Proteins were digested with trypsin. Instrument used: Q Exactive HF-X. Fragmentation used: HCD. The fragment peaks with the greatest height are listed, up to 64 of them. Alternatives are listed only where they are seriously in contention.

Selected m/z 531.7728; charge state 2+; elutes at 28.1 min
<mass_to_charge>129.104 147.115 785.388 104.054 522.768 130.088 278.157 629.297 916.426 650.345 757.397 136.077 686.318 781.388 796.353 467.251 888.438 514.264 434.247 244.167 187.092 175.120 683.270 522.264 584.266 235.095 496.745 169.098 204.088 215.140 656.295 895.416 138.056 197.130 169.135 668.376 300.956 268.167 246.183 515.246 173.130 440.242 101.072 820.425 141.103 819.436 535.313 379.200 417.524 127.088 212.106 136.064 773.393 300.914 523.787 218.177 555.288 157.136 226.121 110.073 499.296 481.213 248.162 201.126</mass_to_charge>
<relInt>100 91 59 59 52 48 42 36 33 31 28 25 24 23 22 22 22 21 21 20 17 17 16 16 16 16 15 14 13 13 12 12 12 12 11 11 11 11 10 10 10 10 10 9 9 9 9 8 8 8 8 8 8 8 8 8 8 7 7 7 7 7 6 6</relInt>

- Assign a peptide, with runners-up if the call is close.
  ELRDN[Deamidated]GVMK (confidence 98%)

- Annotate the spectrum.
  y1-H2O at 129.104; y1 at 147.115; b7 at 785.388; imm(M) at 104.054; prec-H2O^2 at 522.768; y1-NH3 at 130.088; y2 at 278.157; b5 at 629.297; b8 at 916.426; a7 at 757.397; b6 at 686.318; y8^2 at 467.251; a8 at 888.438; b4 at 514.264; y4 at 434.247; a2 at 215.140

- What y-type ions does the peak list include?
  y1, y2, y4 and y8.

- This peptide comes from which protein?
  Carbamoyl phosphate synthase small chain (carA, A0ABS7V404, Leuconostoc gelidum), residues 120 to 128 (shared; other genes: 1).

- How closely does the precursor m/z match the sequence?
  The calculated m/z comes out at 531.7660, for an error of +12.7 ppm.

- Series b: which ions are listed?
  b4, b5, b6, b7 and b8.